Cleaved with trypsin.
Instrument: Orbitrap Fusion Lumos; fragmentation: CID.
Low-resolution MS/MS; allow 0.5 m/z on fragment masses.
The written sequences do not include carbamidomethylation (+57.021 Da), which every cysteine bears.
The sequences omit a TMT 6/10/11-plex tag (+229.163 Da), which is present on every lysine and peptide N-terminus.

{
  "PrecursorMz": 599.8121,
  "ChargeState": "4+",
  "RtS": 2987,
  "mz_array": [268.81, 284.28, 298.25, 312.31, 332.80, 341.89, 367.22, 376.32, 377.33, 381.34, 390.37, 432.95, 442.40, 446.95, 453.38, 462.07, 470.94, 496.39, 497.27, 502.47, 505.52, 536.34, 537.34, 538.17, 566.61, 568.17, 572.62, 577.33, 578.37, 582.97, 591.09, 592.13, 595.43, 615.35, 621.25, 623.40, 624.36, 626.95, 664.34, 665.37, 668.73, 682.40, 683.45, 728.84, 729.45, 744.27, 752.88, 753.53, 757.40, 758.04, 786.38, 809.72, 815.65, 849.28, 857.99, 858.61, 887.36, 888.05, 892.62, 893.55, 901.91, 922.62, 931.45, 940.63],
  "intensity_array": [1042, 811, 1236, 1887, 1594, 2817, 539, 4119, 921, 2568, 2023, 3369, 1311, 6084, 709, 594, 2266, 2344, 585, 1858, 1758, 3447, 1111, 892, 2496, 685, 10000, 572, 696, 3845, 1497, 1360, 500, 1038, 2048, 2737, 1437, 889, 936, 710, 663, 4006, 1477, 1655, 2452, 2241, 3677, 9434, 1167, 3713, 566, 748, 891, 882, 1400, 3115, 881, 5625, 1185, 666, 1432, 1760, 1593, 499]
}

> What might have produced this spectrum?
HEVSPLPCHAVGPYSCK
Estimated confidence: near certain
Other candidates: -

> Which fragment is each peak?
  376.32 y1+
  536.34 y2+
  268.81 y2++
  623.40 y3+
  312.31 y3++
  786.38 y4+
  442.40 y5++
  940.63 y6+
  470.94 y6++
  752.88 y11++
  809.72 y12++
  857.99 y13++
  572.62 y13+++
  367.22 b1+
  496.39 b2+
  595.43 b3+
  298.25 b3++
  682.40 b4+
  341.89 b4++
  390.37 b5++
  446.95 b6++
  728.84 b11++
  757.40 b12++
  577.33 b3-H2O+
  578.37 b3-NH3+
  892.62 b6+ or y14-H2O++
  377.33 y1+ M+1
  497.27 b2+ M+1
  537.34 y2+ M+1
  683.45 b4+ M+1

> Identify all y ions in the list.
y1, y2, y3, y4, y5, y6, y11, y12 and y13.

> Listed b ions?
b1, b2, b3, b4, b5, b6, b11 and b12.

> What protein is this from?
NF-X1-type zinc finger protein NFXL1 (NFXL1, Q6ZNB6), residues 645 to 661.

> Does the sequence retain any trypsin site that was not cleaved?
Zero missed sites.